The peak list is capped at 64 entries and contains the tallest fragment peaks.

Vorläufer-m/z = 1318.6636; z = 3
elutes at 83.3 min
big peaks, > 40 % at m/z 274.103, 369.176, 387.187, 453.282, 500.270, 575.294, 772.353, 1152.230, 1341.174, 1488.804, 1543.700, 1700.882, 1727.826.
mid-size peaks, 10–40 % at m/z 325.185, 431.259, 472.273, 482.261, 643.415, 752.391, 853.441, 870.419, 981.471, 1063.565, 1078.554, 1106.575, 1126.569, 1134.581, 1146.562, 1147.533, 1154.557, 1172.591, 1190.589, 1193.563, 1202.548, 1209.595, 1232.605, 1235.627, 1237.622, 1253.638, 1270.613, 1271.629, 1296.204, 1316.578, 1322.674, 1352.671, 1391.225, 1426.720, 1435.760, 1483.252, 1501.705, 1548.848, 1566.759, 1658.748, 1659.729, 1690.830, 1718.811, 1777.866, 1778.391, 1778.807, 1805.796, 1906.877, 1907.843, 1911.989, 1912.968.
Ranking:
1. DGTIIPGGLKPSDTPQMILLTFDGAVNHNNFDHYQK | 90%
Modifications: none
Monoisotopic mass: 3952.9418 Da
Mass error: +6.9 ppm
Share of listed intensity explained: 38%
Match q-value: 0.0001
Source protein: Chitin-binding type-2 domain-containing protein (100123586, A0A7M7G9E5)
Precursor neutral mass: 3952.969 Da
Order taken from the database: D1-T3, P6-K10, P11-T21, F22-D23, G24-V26, N27-D32, H33-K36
Peak labels: 274.103 [b3] | 325.185 [int IPGG] | 369.176 [b4-H2O] | 387.187 [b4] | 453.282 [int PGGLK] | 472.273 [a5] | 482.261 [b5-H2O] | 500.270 [b5] | 575.294 [y4] | 772.353 [y13(2+)] | 1316.578 [y10] | 1501.705 [y26(2+)] | 1543.700 [y13] | 1690.830 [b17-H2O] | 1727.826 [y31(2+)] | 1805.796 [y15]

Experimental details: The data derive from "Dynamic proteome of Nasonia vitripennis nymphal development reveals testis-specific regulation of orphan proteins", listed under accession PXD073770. The origin of the sample is Nasonia vitripennis. The peptides result from digestion with trypsin. The measurements were made on Q Exactive HF.